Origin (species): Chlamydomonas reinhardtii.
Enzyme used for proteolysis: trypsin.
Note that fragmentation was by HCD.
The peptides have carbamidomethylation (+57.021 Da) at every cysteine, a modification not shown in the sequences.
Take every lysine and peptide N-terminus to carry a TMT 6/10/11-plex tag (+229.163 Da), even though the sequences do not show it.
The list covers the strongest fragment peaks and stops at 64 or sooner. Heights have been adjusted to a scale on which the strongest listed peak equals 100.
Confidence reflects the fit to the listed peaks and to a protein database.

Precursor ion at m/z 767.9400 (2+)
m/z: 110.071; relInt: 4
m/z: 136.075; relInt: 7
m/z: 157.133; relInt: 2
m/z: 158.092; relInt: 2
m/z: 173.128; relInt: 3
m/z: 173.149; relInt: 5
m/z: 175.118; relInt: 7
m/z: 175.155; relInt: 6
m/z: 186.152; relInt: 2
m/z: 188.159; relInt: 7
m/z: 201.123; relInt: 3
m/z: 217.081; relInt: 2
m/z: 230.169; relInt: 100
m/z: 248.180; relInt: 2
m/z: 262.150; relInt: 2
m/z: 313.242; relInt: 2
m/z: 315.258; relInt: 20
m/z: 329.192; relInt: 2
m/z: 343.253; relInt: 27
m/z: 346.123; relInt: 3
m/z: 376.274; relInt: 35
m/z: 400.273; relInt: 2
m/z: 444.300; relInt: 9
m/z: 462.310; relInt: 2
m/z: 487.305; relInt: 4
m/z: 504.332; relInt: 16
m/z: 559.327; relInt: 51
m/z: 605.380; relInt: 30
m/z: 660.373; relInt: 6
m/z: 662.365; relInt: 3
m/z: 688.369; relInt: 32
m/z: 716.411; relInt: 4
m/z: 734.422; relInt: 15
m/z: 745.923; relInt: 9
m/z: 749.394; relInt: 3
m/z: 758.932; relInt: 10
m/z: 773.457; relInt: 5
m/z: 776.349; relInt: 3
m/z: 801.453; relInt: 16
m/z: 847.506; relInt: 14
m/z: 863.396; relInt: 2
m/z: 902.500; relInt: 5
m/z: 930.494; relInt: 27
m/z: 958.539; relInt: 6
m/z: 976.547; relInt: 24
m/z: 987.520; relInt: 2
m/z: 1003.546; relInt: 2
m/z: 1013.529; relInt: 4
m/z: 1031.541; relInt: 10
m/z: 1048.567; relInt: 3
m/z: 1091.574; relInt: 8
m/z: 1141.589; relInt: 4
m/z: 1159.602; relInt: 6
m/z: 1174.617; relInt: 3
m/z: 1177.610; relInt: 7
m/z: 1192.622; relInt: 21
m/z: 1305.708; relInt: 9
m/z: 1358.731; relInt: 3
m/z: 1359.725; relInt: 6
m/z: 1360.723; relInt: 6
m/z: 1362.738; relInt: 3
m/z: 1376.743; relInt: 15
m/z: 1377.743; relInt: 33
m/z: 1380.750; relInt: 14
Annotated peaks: 376.274 y1 +K, 504.332 y2 +Q, 605.380 y3 +T, 734.422 y4 +E, 847.506 y5 +L, 976.547 y6 +E, 1091.574 y7 +D, 1192.622 y8 +T, 343.253 b1 +L, 444.300 b2 +T, 559.327 b3 +D, 688.369 b4 +E, 801.453 b5 +L, 930.494 b6 +E, 1031.541 b7 +T, 1159.602 b8 +Q, 487.305 y2-NH3, 716.411 y4-H2O, 958.539 y6-H2O, 1174.617 y8-H2O, 1013.529 b7-H2O, 1141.589 b8-H2O, 315.258 a1, 660.373 a4, 773.457 a5, 902.500 a6, 1003.546 a7, 758.932 parent-H2O^2, 217.081 internal-TD, 346.123 internal-TDE, 230.169 whole tag
Leading candidate: LTDELETQK
Certainty: confident, 99%
Formula: C61[13C]8H117N13[15N]2O23; Matched intensity: 74%; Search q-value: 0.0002; Order not fixed by the main ion series: none